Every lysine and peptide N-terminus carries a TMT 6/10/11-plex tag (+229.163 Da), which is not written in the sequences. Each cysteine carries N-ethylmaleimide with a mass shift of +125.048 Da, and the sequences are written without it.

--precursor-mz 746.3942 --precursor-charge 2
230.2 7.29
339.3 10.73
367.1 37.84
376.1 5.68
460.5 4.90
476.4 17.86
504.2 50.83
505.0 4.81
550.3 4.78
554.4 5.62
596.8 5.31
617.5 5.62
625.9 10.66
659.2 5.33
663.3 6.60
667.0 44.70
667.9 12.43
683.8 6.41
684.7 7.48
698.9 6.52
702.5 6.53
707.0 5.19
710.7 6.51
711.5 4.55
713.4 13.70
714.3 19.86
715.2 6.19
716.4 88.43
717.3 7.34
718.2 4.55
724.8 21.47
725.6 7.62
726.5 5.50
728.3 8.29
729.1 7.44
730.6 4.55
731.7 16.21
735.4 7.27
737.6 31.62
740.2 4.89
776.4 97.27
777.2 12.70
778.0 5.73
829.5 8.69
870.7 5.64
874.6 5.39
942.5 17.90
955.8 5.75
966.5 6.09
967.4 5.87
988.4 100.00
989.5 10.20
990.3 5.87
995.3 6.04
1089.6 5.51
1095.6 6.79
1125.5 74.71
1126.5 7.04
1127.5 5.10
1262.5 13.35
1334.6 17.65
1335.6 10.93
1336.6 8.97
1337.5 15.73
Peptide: HHPDLIFCR [99%]
Theoretical neutral mass: 1490.7655 Da | Intensity explained: 59% | Bonds covered: 6 of 8 | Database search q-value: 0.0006 | Protein match: PHD finger-like domain-containing protein 5A (Phf5a, P83870) | Protein positions: 4-12
Peak labels: 339.3: a1, 367.1: b1, 476.4: a2, 504.2: b2, 550.3: y3, 663.3: y4, 716.4: b4, 717.3: b4 isotope, 737.6: precursor-18^2+, 776.4: y5, 777.2: y5 isotope, 829.5: b5, 942.5: b6, 988.4: y7, 989.5: y7 isotope, 1089.6: b7, 1125.5: y8, 1126.5: y8 isotope

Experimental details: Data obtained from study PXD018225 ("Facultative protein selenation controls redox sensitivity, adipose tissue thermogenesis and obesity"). The sample was obtained from Mus musculus. Digestion protease: trypsin. Run on LTQ Orbitrap Velos, fragmented with CID. The fragment scans are low resolution (about ±0.5 m/z).